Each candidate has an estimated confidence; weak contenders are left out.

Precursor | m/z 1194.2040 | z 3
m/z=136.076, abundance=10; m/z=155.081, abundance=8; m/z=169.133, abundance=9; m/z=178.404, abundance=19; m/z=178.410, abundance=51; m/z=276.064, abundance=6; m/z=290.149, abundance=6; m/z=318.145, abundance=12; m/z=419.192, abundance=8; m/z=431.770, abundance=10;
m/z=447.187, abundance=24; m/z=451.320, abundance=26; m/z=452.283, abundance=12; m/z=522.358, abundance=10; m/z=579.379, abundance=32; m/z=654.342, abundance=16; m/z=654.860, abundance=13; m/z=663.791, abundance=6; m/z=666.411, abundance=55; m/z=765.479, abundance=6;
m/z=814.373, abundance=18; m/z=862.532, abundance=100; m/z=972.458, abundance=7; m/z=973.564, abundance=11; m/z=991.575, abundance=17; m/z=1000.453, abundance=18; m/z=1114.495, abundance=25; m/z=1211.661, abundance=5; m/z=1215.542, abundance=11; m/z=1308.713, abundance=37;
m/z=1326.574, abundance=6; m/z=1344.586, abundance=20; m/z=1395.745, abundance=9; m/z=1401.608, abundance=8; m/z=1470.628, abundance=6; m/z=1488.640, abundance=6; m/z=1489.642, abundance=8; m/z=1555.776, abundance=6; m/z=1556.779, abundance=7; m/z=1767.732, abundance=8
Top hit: [+304.2071]-FSDC[+57.0215]WNTEGSYDC[+57.0215]VC[+57.0215]SPGYEPVSGAK[+304.2071]
P(correct): 99%
Calculated monoisotopic mass: 3579.5878 Da | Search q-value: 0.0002
Interpreted peaks: 136.076 [Imm-Y]; 155.081 [internal-PG]; 276.064 [internal-DC[+57.0215]]; 318.145 [internal-PGY]; 431.770 [y6(2+)]; 447.187 [internal-PGYE]; 451.320 [y1]; 452.283 [b1]; 522.358 [y2]; 579.379 [y3]; 654.342 [b3]; 654.860 [y10(2+)]; 666.411 [y4]; 765.479 [y5]; 814.373 [b4]; 862.532 [y6]; 972.458 [a5]; 973.564 [y7-H2O]; 991.575 [y7]; 1000.453 [b5]; 1114.495 [b6]; 1211.661 [y9]; 1215.542 [b7]; 1308.713 [y10]; 1326.574 [b8-H2O]; 1344.586 [b8]; 1395.745 [y11]; 1401.608 [b9]; 1470.628 [b10-H2O]; 1488.640 [b10]; 1489.642 [b10+i]; 1555.776 [y12]; 1556.779 [y12+i]

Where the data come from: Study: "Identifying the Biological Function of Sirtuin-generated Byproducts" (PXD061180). Species: Homo sapiens. The digesting enzyme was trypsin. The peptide ions were fragmented by HCD; the mass spectrometer was Orbitrap Fusion Lumos.